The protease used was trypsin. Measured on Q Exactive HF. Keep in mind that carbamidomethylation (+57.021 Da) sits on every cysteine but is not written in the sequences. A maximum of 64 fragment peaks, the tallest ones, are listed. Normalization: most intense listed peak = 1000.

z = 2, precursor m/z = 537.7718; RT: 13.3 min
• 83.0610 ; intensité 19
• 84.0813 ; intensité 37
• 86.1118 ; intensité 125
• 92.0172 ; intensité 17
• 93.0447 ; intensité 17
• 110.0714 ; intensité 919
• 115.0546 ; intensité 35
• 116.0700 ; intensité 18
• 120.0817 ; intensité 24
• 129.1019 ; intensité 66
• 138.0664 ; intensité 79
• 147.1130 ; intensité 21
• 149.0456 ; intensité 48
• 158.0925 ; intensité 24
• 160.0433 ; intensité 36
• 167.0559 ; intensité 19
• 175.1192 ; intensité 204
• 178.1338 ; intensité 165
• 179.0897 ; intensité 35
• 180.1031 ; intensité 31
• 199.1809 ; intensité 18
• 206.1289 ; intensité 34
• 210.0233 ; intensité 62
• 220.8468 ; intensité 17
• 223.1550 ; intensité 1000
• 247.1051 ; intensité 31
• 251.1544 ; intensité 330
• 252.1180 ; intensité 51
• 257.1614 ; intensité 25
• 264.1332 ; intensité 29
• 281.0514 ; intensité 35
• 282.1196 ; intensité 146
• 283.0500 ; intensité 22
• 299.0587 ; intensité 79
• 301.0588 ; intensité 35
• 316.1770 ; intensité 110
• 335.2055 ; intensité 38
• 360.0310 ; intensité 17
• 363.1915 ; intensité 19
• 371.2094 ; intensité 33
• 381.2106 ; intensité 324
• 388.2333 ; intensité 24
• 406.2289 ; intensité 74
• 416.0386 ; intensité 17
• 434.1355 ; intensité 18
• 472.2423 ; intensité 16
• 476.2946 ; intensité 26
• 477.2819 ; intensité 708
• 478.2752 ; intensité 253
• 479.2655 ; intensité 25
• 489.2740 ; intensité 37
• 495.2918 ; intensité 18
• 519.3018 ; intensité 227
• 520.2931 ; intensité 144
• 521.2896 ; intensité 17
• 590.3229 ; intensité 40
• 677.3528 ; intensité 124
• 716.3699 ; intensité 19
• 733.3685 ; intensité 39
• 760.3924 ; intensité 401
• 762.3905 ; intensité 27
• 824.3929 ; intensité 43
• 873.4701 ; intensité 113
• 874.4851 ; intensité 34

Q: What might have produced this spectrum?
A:
#1 HIM[Oxidation]STTNVR (confidence 99%)

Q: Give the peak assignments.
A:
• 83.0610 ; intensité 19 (?)
• 84.0813 ; intensité 37 (?)
• 86.1118 ; intensité 125 (?)
• 92.0172 ; intensité 17 (?)
• 93.0447 ; intensité 17 (?)
• 110.0714 ; intensité 919 (immonium H)
• 115.0546 ; intensité 35 (?)
• 116.0700 ; intensité 18 (?)
• 120.0817 ; intensité 24 (?)
• 129.1019 ; intensité 66 (?)
• 138.0664 ; intensité 79 (?)
• 147.1130 ; intensité 21 (?)
• 149.0456 ; intensité 48 (?)
• 158.0925 ; intensité 24 (y1-NH3)
• 160.0433 ; intensité 36 (?)
• 167.0559 ; intensité 19 (?)
• 175.1192 ; intensité 204 (y1)
• 178.1338 ; intensité 165 (?)
• 179.0897 ; intensité 35 (?)
• 180.1031 ; intensité 31 (?)
• 199.1809 ; intensité 18 (?)
• 206.1289 ; intensité 34 (?)
• 210.0233 ; intensité 62 (?)
• 220.8468 ; intensité 17 (?)
• 223.1550 ; intensité 1000 (a2)
• 247.1051 ; intensité 31 (?)
• 251.1544 ; intensité 330 (b2)
• 252.1180 ; intensité 51 (?)
• 257.1614 ; intensité 25 (y2-NH3)
• 264.1332 ; intensité 29 (?)
• 281.0514 ; intensité 35 (?)
• 282.1196 ; intensité 146 (?)
• 283.0500 ; intensité 22 (?)
• 299.0587 ; intensité 79 (?)
• 301.0588 ; intensité 35 (?)
• 316.1770 ; intensité 110 (?)
• 335.2055 ; intensité 38 (?)
• 360.0310 ; intensité 17 (?)
• 363.1915 ; intensité 19 (?)
• 371.2094 ; intensité 33 (y3-NH3)
• 381.2106 ; intensité 324 (?)
• 388.2333 ; intensité 24 (y3)
• 406.2289 ; intensité 74 (?)
• 416.0386 ; intensité 17 (?)
• 434.1355 ; intensité 18 (?)
• 472.2423 ; intensité 16 (y4-NH3)
• 476.2946 ; intensité 26 (?)
• 477.2819 ; intensité 708 (?)
• 478.2752 ; intensité 253 (?)
• 479.2655 ; intensité 25 (?)
• 489.2740 ; intensité 37 (y4)
• 495.2918 ; intensité 18 (?)
• 519.3018 ; intensité 227 (?)
• 520.2931 ; intensité 144 (?)
• 521.2896 ; intensité 17 (?)
• 590.3229 ; intensité 40 (y5)
• 677.3528 ; intensité 124 (y6)
• 716.3699 ; intensité 19 (?)
• 733.3685 ; intensité 39 (?)
• 760.3924 ; intensité 401 (y7-CH4SO)
• 762.3905 ; intensité 27 (?)
• 824.3929 ; intensité 43 (y7)
• 873.4701 ; intensité 113 (?)
• 874.4851 ; intensité 34 (?)

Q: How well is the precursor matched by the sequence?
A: By calculation the m/z is 537.7717, which means an error of +0.3 ppm.

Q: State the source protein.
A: Vesicular glutamate transporter 1 (Slc17a7, Q3TXX4), residues 369 to 377.

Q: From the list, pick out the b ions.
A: b2.

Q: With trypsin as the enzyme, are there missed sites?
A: No missed sites.